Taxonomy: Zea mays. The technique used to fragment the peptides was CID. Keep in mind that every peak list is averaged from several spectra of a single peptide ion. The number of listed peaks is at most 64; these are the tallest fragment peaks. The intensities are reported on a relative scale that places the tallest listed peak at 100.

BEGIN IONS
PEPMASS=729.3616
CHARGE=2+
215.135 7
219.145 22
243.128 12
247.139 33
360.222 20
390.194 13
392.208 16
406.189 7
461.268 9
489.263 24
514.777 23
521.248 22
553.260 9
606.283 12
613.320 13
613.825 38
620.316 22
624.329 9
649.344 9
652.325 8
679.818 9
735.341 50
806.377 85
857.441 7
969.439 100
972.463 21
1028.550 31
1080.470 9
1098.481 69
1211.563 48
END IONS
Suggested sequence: VFLEYADVEGSTK
Match confidence: 0.99
Mods: none
Calculated monoisotopic mass: 1456.7086 Da
Explained intensity: 81%
Cleavages seen: 9 of 12
Explained peaks: 392.21: y(4), 521.25: y(5), 620.32: y(6), 735.34: y(7), 806.38: y(8), 969.44: y(9), 1098.48: y(10), 1211.56: y(11), 606.28: y(11) 2+, 679.82: y(12) 2+, 247.14: b(2), 360.22: b(3), 489.26: b(4), 652.33: b(5), 1080.47: y(10)-H2O, 219.15: a(2), 461.27: a(4), 624.33: a(5), 215.14: int. LE-CO, 243.13: int. LE, 390.19: int. FLE, 406.19: int. LEY, 553.26: int. FLEY